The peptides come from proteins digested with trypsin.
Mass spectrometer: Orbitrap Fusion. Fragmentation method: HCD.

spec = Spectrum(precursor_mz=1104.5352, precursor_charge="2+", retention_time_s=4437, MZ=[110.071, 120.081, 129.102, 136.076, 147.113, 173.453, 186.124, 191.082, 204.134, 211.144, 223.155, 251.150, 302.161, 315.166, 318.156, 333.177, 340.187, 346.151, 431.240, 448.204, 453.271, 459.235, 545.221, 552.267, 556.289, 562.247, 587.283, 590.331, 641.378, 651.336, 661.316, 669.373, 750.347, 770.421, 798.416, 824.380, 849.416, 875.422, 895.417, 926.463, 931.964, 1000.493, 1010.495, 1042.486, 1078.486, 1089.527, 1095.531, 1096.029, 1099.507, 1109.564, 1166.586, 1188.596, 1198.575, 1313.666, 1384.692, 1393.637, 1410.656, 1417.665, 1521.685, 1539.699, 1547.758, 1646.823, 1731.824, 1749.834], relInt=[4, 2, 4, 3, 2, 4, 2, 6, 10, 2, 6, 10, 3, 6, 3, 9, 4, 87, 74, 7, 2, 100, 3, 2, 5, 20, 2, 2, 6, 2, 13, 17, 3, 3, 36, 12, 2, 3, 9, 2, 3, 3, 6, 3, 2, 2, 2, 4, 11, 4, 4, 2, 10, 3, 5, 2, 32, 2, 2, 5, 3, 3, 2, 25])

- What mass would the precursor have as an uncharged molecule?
  2207.056 Da, calculated as (m/z − 1.00728) × 2.

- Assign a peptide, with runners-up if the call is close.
  [Gln->pyro-Glu]-QPHLPLEPDVGFAYVNDEGK
Certainty: firm
Competing matches: n/a

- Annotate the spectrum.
    110.071 imm H
  120.081 imm F
  129.102 y_1-H2O+
  136.076 imm Y
  147.113 y_1+
  186.124 y_2-H2O+
  191.082 b_2-H2O+
  204.134 y_2+
  211.144 internal-LP
  223.155 internal-HL-CO
  251.150 internal-HL
  315.166 y_3-H2O+
  318.156 a_3+
  333.177 y_3+
  340.187 internal-PLE
  346.151 b_3+
  431.240 a_4+
  448.204 y_4+
  453.271 internal-LPLE
  459.235 b_4+
  545.221 y_5-NH3+
  552.267 internal-PLEPD
  556.289 b_5+
  562.247 y_5+
  587.283 internal-PDVGFA
  641.378 a_6+
  651.336 internal-PLEPDV
  661.316 y_6+
  669.373 b_6+
  770.421 a_7+
  798.416 b_7+
  824.380 y_7+
  875.422 y_16++
  895.417 y_8+
  931.964 y_17++
  1000.493 y_18++
  1010.495 b_9+
  1042.486 y_9+
  1095.531 prec-H2O++
  1096.029 prec-NH3++
  1099.507 y_10+
  1109.564 b_10+
  1166.586 b_11+
  1198.575 y_11+
  1313.666 b_12+
  1384.692 b_13+
  1393.637 y_13-NH3+
  1410.656 y_13+
  1521.685 y_14-H2O+
  1539.699 y_14+
  1547.758 b_14+
  1646.823 b_15+
  1731.824 y_16-H2O+
  1749.834 y_16+

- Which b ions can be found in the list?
  b3, b4, b5, b6, b7, b9, b10, b11, b12, b13, b14 and b15.

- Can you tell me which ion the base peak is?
  It is b_4+ at m/z 459.235: the first 4 residues (QPHL), charge 1+.

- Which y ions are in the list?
  y1, y2, y3, y4, y5, y6, y7, y8, y9, y10, y11, y13, y14, y16, y17 and y18.